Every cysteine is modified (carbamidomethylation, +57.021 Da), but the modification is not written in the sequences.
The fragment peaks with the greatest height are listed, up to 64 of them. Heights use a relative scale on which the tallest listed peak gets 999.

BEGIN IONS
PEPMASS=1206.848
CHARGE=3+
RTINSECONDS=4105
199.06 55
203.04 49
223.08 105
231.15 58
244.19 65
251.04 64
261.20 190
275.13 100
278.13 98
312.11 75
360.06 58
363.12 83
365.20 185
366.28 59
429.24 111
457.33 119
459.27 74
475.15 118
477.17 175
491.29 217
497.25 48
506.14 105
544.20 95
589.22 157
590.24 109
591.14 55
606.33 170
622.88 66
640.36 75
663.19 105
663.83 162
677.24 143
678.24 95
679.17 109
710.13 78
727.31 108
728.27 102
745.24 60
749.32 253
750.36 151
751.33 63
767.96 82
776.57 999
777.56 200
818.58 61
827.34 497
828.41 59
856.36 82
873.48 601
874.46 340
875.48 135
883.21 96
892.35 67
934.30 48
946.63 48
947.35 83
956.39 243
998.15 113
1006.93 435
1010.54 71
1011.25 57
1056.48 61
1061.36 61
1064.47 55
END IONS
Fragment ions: 261.20 y2 +NK, 491.29 y4 +TE, 606.33 y5 +D, 677.24 y6 +A, 873.48 y8 +PV, 1010.54 y9 +H, 956.39 y17^2, 1006.93 y18^2 +T, 312.11 b3 +[Gln->pyro-Glu]-QIS, 475.15 b4 +Y, 749.32 b6 +NC, 1064.47 b9 +SDL, 244.19 y2-NH3, 457.33 b4-H2O, 934.30 b8-NH3, 776.57 y14^2 or y7, 750.36 b6 M+1, 874.46 y8 M+1
Assignment: [Gln->pyro-Glu]-QISYNCSDLDQSNVTEETPEGEEHPVADTENK
Assignment confidence: 99%
Other contenders: -
Modifications: cyclisation to pyroglutamate on the N-terminus
Elemental formula: C148H224N40O64S
Taxon: Mus musculus
Neutral mass: 3617.522 Da
Order not shown by the fragments: Q1-S3, N5-C6, S7-L9, D10-V14, E16-E23, P25-V26, T29-E30, N31-K32

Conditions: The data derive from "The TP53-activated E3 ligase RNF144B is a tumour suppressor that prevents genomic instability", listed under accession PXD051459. The analysed material came from Mus musculus. The sample: material: oncogene-expressing (E1A, HRas G12V) mouse embryonic fibroblasts; genotype: control shRNA (Renilla); medium: DMEM with 10% FBS. The protease here was trypsin. The instrument in this experiment was Orbitrap Eclipse; ions were fragmented by HCD. Fragments were measured at unit resolution, so match them within 0.5 m/z.